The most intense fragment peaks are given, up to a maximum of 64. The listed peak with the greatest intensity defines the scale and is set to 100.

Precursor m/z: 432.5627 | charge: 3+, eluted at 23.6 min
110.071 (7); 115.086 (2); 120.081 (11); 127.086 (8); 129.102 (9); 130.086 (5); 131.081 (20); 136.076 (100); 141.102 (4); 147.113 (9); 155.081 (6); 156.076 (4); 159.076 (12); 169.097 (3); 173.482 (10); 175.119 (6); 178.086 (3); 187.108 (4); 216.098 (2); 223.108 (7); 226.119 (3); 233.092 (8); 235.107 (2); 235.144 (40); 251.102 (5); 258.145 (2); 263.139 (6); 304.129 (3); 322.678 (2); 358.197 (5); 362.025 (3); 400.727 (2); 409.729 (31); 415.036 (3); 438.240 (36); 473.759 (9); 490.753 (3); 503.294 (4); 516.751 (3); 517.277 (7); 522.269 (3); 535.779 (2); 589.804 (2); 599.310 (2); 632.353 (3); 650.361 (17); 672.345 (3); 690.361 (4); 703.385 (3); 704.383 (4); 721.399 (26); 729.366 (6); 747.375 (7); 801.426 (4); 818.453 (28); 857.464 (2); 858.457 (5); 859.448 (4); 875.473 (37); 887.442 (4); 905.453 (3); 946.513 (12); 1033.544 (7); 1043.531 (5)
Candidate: VYSAGPAFRAEK, 99%
Elemental formula: C59H90N16O17
Error: -0.6 ppm
Share of listed intensity explained: 82%
Bond coverage: 8 of 11
Species: Alicyclobacillus acidoterrestris
Ions assigned: 120.081 (immonium F); 127.086 (int. GP-CO); 129.102 (y1-H2O); 130.086 (y1-NH3); 131.081 (int. SA-CO); 136.076 (immonium Y); 141.102 (int. PA-CO); 147.113 (y1); 155.081 (int. GP); 159.076 (int. SA); 169.097 (int. PA); 216.098 (int. SAG); 223.108 (int. YS-CO); 226.119 (int. AGP); 233.092 (int. YS-H2O); 235.144 (a2); 251.102 (int. YS); 258.145 (y2-H2O); 263.139 (b2); 400.727 (y7-H2O²⁺); 409.729 (y7²⁺); 438.240 (y8²⁺); 473.759 (y9²⁺); 503.294 (y4); 517.277 (y10²⁺); 589.804 (y11-H2O²⁺); 632.353 (y5-H2O); 650.361 (y5); 672.345 (int. PAFRAE); 703.385 (y6-H2O); 721.399 (y6); 801.426 (y7-NH3); 818.453 (y7); 857.464 (y8-H2O); 875.473 (y8); 946.513 (y9); 1033.544 (y10)

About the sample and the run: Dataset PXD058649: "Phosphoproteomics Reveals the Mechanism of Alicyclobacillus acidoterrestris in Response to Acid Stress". The biological source of the sample is Alicyclobacillus acidoterrestris. The enzyme used for digestion was trypsin. Instrument: Q Exactive HF (fragmentation by HCD).